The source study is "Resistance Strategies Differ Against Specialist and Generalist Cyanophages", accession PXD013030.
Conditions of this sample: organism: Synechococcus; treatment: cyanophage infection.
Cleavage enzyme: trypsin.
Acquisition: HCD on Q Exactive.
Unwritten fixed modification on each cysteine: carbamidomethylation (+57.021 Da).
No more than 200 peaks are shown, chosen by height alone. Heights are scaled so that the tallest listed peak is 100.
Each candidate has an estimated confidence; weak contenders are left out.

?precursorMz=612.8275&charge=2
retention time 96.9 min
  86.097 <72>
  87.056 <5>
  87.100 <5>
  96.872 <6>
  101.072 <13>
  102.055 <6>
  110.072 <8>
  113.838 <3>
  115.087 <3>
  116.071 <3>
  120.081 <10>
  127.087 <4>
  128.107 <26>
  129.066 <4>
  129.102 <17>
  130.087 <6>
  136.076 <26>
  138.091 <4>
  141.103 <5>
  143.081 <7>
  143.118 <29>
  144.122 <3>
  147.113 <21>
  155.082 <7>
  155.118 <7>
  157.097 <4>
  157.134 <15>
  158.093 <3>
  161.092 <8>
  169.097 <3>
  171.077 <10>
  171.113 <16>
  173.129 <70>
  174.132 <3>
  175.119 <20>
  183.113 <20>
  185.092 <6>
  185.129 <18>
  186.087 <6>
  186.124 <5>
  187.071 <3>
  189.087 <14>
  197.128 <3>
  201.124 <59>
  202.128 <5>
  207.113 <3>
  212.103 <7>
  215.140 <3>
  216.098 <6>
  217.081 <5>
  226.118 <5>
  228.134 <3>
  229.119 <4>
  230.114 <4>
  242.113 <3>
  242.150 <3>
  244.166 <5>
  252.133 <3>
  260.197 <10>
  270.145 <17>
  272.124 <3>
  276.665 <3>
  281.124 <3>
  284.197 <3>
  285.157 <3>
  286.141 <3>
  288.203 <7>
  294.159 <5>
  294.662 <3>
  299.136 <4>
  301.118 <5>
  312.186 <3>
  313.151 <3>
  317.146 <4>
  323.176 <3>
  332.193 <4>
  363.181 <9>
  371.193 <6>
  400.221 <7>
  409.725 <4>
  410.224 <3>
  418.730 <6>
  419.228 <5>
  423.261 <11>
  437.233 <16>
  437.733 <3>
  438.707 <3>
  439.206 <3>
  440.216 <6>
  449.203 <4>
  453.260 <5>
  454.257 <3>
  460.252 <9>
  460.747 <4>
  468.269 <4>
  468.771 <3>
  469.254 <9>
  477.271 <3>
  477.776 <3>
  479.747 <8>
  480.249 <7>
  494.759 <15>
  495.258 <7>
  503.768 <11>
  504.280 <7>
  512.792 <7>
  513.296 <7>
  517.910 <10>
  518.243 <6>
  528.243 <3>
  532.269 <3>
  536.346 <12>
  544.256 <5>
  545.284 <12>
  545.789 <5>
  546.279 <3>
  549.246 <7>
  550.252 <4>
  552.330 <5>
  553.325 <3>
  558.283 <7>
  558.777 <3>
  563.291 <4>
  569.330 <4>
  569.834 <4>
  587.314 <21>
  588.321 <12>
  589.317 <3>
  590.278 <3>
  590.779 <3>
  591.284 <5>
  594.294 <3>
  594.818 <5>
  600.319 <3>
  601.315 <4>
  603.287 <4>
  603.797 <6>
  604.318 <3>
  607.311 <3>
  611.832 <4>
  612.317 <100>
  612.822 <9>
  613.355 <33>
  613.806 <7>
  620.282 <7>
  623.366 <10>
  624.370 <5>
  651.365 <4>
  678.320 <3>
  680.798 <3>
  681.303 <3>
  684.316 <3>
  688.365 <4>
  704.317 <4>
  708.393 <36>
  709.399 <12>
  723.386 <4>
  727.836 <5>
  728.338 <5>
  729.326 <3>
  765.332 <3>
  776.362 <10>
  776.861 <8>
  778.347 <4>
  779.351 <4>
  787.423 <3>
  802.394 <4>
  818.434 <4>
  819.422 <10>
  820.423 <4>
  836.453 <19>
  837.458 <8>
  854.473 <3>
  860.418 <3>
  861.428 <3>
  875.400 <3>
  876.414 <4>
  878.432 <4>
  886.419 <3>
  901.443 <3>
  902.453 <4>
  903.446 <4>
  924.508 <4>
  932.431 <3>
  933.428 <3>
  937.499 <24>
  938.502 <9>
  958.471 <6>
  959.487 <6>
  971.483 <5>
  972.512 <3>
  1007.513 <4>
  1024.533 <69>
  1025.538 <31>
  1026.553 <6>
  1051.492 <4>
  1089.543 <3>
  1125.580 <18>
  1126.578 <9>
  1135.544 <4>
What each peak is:
y1	147.113
y2	260.197
y3	423.261
y4	536.346
y6	708.393
y7	836.453
y7++	418.730
y8	937.499
y8++	469.254
y9	1024.533
y10	1125.580
y10++	563.291
b2	201.124
b8	802.394
y1-H2O	129.102
y1-NH3	130.087
y7-H2O	818.434
y7-NH3	819.422
y7-H2O++	409.725
y8-H2O++	460.252
y9-NH3	1007.513
y9-H2O++	503.768
b2-H2O	183.113
b3-H2O	270.145
b4-H2O	371.193
a2	173.129
parent-NH3++	604.318
int(QG-CO)	158.093
int(TS-CO)	161.092
int(TS-H2O)	171.077
int(QG)	186.087
int(TS)	189.087
int(TQ-H2O)	212.103
int(DL)	229.119
int(TQ)	230.114
int(GDL)	286.141
int(STQ-H2O)	299.136
int(STQ)	317.146
int(GDLY)	449.203
imm L/I	86.097
imm Q	101.072
imm Y	136.076
imm L/I isotope	87.100
a2 isotope	174.132
b2 isotope	202.128
y7-H2O++ isotope	410.224
y7++ isotope	419.228
y6 isotope	709.399
y7-NH3 isotope	820.423
y7 isotope	837.458
y8 isotope	938.502
y9 isotope	1025.538
y10 isotope	1126.578
First choice: VTSTQGDLYLK (very high, 99%)
Modifications: none
Elemental formula: C54H89N13O19
Bond coverage: 9 of 10
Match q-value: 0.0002
Precursor neutral mass: 1223.640 Da
Order taken from the database: G6-D7